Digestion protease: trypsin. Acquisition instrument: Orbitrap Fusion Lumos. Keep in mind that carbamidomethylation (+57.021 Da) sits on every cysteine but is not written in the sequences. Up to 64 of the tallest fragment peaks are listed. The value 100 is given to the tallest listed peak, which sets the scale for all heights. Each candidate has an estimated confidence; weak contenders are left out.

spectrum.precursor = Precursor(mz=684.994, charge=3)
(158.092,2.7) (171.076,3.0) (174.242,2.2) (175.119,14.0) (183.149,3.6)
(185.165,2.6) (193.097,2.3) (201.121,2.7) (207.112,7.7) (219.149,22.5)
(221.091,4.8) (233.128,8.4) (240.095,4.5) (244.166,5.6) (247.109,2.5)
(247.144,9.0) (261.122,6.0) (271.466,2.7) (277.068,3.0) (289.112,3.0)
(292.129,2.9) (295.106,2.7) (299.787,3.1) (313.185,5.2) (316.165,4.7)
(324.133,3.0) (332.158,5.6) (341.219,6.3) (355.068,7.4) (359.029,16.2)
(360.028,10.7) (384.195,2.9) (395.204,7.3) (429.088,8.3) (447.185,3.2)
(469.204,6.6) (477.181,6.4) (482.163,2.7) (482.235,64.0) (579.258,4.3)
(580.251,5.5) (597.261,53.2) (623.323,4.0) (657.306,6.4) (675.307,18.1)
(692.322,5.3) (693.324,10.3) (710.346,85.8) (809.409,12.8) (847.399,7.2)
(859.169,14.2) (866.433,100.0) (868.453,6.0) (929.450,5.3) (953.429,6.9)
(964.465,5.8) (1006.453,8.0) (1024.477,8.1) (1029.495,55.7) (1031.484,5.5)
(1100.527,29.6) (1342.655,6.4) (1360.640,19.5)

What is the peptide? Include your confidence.
VFSAGSGSPYAYGVLDSGYR (almost certain)

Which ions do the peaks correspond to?
866.433 = y8, 710.346 = y6, 482.235 = y4, 1029.495 = y9, 597.261 = y5, 1100.527 = y10, 219.149 = a2, 1360.640 = y12, 675.307 = b8-H2O, 175.119 = y1, 809.409 = y7, 693.324 = b8, 247.144 = b2, 233.128 = PY-CO internal, 1024.477 = b11, 1006.453 = b11-H2O, 395.204 = y3, 953.429 = b10, 1342.655 = y12-H2O, 261.122 = PY internal, 332.158 = PYA internal, 221.091 = YG internal, 316.165 = b3-H2O, 579.258 = y5-H2O, 289.112 = GSGS internal, 292.129 = AYG internal, 158.092 = y1-NH3, 193.097 = YG-CO internal

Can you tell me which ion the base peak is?
Peak at m/z 866.433, assigned y8: the last 8 residues (GVLDSGYR), charge 1+.

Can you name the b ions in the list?
b2, b8, b10 and b11.

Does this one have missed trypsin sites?
None.